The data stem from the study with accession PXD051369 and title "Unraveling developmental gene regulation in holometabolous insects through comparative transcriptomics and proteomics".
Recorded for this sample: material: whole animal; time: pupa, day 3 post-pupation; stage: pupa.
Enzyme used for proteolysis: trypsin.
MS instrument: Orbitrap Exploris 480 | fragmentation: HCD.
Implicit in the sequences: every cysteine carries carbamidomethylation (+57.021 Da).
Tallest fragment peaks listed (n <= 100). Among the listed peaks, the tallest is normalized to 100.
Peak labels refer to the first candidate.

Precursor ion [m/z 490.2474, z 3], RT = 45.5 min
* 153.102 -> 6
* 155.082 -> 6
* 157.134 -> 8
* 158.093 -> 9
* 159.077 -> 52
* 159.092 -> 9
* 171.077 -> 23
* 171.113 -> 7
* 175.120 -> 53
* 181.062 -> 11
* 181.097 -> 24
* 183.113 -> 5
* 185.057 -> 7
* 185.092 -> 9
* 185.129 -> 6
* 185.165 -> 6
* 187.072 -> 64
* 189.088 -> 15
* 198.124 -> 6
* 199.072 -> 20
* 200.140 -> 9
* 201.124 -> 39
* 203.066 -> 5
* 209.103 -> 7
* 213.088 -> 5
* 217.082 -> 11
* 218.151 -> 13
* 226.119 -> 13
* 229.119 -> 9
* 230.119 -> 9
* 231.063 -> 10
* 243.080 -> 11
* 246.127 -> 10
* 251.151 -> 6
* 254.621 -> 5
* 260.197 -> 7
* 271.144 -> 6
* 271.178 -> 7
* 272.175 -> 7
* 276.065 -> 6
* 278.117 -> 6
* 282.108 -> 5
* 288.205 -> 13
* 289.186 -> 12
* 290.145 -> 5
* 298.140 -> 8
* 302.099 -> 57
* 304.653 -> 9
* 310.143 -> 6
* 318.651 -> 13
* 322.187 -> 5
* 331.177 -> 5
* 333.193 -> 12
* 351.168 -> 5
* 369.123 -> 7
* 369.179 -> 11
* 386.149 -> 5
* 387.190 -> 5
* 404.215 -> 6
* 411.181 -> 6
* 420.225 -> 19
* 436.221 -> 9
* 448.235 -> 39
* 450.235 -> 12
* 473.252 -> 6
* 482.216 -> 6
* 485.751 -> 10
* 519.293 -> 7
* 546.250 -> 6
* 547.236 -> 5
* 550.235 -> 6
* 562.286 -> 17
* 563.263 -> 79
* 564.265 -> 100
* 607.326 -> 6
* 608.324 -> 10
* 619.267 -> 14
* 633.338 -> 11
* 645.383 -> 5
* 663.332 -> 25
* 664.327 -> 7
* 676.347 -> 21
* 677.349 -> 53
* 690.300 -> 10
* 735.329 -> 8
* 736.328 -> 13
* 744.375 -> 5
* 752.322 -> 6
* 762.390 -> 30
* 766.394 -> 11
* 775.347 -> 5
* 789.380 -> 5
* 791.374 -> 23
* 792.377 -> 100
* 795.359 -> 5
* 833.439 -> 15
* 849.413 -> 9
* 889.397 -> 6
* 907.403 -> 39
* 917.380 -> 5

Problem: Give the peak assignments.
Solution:
  218.151 y2 +AK
  289.186 y3 +A
  404.215 y4 +D
  562.286 y6 +GT
  663.332 y7 +T
  833.439 y9 +AV
  485.751 y10²⁺ +H
  155.082 b1 +(+26.02)-Q
  226.119 b2 +A
  386.149 b3 +C
  318.651 b5²⁺ +IH
  200.140 y2-H2O
  201.124 y2-NH3
  271.178 y3-H2O
  387.190 y4-NH3
  369.123 b3-NH3
  619.267 b5-NH3
  690.300 b6-NH3
  789.380 b7-NH3
  198.124 a2

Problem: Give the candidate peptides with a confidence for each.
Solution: {"(+26.02)-QACIHAVTGTDAAK": "90%"}

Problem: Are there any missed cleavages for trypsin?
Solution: No missed cleavages.

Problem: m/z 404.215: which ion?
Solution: For m/z 404.215, the assignment is y4: the last 4 residues (DAAK), charge 1+.